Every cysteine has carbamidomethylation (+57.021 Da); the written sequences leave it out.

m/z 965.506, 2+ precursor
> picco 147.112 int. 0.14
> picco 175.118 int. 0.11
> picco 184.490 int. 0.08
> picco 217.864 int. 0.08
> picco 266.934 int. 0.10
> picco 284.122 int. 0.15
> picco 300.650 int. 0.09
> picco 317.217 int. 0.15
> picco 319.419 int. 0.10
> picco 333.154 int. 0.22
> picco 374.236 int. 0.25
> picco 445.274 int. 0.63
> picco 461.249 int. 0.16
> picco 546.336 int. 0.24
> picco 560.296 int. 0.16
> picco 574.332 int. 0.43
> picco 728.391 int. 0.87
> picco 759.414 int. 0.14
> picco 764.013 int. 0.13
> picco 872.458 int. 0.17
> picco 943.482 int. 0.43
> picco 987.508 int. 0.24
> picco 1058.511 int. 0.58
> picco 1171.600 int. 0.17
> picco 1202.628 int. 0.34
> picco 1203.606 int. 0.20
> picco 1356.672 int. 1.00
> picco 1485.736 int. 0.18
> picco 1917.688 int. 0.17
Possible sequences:
1. KGQFIGQIDAGSPADAGGLK (near certain, 99%)
Modified residues: none
Explained intensity: 86%
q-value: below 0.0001
From protein: SLC9A3R1 (MEDL_3036, A0A8S3PUB7)
Position in protein: 359-378
Taxon: Mytilus edulis
Assigned peaks:
ion	m/z
y1+ +K	147.112
y3+ +GL	317.217
y4+ +G	374.236
y5+ +A	445.274
y6+ +D	560.296
y8+ +PA	728.391
y10+ +GS	872.458
y11+ +A	943.482
y12+ +D	1058.511
y13+ +I	1171.600
y15+ +GQ	1356.672
b4+	461.249
b5+ +I	574.332
b7+ +GQ	759.414
b9+ +ID	987.508
b12+ +AGS	1202.628
b15+ +PAD	1485.736
a5+	546.336
int(PAD)	284.122
int(GQF)	333.154

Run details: The biological material was derived from Mytilus edulis. The peptides come from proteins digested with trypsin. Which instrument? Q Exactive.